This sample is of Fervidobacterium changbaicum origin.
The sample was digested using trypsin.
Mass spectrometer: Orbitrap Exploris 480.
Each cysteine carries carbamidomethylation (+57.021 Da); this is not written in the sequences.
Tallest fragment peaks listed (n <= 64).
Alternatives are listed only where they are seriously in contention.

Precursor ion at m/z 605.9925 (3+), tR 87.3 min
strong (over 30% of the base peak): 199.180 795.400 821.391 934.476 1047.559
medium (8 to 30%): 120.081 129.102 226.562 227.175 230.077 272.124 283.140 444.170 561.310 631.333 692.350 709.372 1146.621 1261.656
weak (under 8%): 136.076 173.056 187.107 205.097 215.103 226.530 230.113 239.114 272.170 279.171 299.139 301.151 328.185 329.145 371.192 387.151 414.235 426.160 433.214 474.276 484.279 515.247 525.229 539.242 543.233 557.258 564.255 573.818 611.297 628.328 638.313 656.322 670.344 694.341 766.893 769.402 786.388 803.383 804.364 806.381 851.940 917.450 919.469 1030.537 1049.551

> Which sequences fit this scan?
  LLGDGVDVLLEMSGNRK, 99%

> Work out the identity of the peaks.
- y1-H2O, 129.102
- internal-GD, 173.056
- internal-VD-CO, 187.107
- a2, 199.180
- internal-VD, 215.103
- b2, 227.175
- internal-GDG, 230.077
- internal-DGV, 272.124
- internal-DVL, 328.185
- internal-GDGV, 329.145
- internal-GVDV, 371.192
- internal-DGVD, 387.151
- y4, 474.276
- y5, 561.310
- y10^2, 573.818
- y11^2, 631.333
- b7, 670.344
- y6, 692.350
- y13^2, 709.372
- y14^2, 766.893
- b8, 769.402
- y15-H2O^2, 786.388
- y15^2, 795.400
- y7-H2O, 803.383
- y7-NH3, 804.364
- y7, 821.391
- y16^2, 851.940
- y8-NH3, 917.450
- y8, 934.476
- y9-NH3, 1030.537
- y9, 1047.559
- y10, 1146.621
- y11, 1261.656

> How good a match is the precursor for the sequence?
Since the calculated m/z is 605.9926, the error works out to -0.2 ppm.

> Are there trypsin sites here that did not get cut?
1 in total, after R16.

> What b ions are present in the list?
b2, b7 and b8.

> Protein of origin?
L-threonine 3-dehydrogenase (CBS1_05695, A0ABX5QUQ6), residues 230 to 246.